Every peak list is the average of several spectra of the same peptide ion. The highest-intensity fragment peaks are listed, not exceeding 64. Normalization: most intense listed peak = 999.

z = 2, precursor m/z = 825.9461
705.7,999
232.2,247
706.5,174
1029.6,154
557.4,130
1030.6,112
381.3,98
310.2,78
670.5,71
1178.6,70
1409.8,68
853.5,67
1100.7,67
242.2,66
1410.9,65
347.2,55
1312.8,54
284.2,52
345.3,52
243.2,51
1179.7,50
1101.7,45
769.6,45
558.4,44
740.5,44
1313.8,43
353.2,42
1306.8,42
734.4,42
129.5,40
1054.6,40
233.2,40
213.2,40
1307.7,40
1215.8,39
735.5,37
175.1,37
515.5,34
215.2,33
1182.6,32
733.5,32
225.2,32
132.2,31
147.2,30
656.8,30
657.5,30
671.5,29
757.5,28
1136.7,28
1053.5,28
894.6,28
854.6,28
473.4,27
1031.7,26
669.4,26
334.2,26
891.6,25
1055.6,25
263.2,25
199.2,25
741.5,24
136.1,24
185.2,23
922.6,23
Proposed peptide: LQPPDAPYVIPLN[Deamidated]GR
Match confidence: 99%
Theoretical neutral mass: 1649.8777 Da; Residues whose order the peaks leave open: L1-Q2, P7-Y8, P11-L12
Assigned peaks:
705.7 → y13++
232.2 → y2
1029.6 → y9
557.4 → y5
1030.6 → y9 iso1
670.5 → y6
1409.8 → y13
1100.7 → y10
242.2 → b2
1410.9 → y13 iso1
347.2 → y3
1312.8 → y12
1101.7 → y10 iso1
769.6 → y7
558.4 → y5 iso1
1313.8 → y12 iso1
1215.8 → y11
175.1 → y1
515.5 → y9++
215.2 → y2-NH3
225.2 → b2-NH3
671.5 → y6 iso1
136.1 → immonium Y

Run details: The origin of the sample is Zea mays. Fragmentation was done with HCD. Low-resolution MS/MS; allow 0.5 m/z on fragment masses.